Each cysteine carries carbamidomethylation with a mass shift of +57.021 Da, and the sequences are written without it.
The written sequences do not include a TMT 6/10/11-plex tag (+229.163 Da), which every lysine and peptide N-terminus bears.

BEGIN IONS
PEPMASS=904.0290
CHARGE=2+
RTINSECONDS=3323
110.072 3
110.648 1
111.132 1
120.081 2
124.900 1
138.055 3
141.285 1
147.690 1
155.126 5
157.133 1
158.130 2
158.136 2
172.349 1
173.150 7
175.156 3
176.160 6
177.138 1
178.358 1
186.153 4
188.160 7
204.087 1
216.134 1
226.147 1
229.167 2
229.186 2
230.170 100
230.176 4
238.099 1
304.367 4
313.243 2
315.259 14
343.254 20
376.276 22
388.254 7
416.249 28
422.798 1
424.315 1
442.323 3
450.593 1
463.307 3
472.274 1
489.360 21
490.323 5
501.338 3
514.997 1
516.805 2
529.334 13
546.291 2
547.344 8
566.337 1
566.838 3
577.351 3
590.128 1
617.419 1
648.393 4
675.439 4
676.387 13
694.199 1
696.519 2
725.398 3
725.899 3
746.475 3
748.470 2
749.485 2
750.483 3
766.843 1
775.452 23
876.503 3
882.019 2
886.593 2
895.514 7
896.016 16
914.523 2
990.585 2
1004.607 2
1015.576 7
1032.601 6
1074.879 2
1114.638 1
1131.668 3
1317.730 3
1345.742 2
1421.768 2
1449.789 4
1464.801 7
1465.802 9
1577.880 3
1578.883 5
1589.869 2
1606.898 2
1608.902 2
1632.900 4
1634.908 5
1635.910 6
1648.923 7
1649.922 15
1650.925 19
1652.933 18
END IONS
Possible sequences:
1. LFGEVTRPTNSK - 99%
Molecular formula: C75[13C]8H137N19[15N]2O23
Monoisotopic mass: 1806.0405 Da
Error: +1.6 ppm
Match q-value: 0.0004
Protein: Small ribosomal subunit protein mS33 (MRPS33, Q9Y291)
Location: 18-29
Precursor neutral mass: 1806.043 Da
Peak labels: imm F (120.081) | tag ion (230.170) | a1 (315.259) | b1 (343.254) | y1 (376.276) | y2 (463.307) | b2 (490.323) | b7++ (516.805) | b3-H2O (529.334) | b3 (547.344) | y8++ (566.337) | y3 (577.351) | a4 (648.393) | b4 (676.387) | b5 (775.452) | b6 (876.503) | p-NH3++ (895.514) | y6-NH3 (914.523) | a7 (1004.607) | b7-NH3 (1015.576) | b7 (1032.601) | y8-NH3 (1114.638) | y8 (1131.668) | y10 (1317.730) | y11 (1464.801) | y11 M+1 (1465.802)

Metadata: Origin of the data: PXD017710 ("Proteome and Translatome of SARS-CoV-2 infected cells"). The sample originates from Homo sapiens. Conditions of this sample: run type: fraction series; material: cells; fraction: 7. The digest was prepared with trypsin. Instrument = Q Exactive HF; fragmentation = HCD.